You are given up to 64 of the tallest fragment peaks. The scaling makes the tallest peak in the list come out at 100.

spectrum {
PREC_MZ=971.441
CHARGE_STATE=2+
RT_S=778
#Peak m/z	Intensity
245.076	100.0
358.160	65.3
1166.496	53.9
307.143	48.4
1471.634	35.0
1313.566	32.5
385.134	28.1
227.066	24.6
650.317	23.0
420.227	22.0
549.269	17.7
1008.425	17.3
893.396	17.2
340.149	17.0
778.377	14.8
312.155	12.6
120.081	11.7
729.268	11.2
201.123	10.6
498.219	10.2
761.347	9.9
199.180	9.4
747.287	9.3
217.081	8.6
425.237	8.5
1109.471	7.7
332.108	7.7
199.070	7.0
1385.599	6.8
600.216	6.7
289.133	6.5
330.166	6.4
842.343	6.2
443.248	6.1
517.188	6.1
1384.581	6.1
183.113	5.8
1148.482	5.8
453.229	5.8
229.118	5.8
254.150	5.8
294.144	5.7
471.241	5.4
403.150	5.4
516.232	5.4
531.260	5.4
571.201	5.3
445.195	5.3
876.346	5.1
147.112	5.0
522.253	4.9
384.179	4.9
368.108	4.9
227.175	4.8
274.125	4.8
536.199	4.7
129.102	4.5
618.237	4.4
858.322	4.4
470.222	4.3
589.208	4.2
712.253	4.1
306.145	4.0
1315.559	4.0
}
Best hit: EDLISAFGTDDQTEIC(+57.02)K
Chance of being right: 0.99
Could also be: none in contention
Matched intensity: 75%
Backbone bonds with an ion: 14 of 16
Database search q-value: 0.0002
Residues the ladder does not order: E1-D2, S5-A6
Annotation: 245.076 is b2, 358.160 is b3, 1166.496 is y10, 307.143 is y2, 1471.634 is y13, 1313.566 is y11, 227.066 is b2-H2O, 650.317 is y5, 420.227 is y3, 549.269 is y4, 1008.425 is y8, 893.396 is y7, 340.149 is b3-H2O, 778.377 is y6, 120.081 is immonium F, 201.123 is int. IS, 761.347 is y6-NH3, 199.180 is int. LI-CO, 217.081 is a2, 1109.471 is y9, 332.108 is int. TDD, 289.133 is y2-H2O, 330.166 is a3, 443.248 is a4, 183.113 is int. IS-H2O, 1148.482 is y10-H2O, 453.229 is b4-H2O, 229.118 is int. DL, 471.241 is b4, 531.260 is y4-H2O, 147.112 is y1, 227.175 is int. LI, 129.102 is y1-H2O, 306.145 is int. SAF

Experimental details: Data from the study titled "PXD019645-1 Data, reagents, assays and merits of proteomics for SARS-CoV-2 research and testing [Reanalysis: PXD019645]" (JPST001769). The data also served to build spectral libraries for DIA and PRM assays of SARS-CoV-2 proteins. Enzyme used for proteolysis: trypsin. Instrument | Orbitrap Fusion Lumos.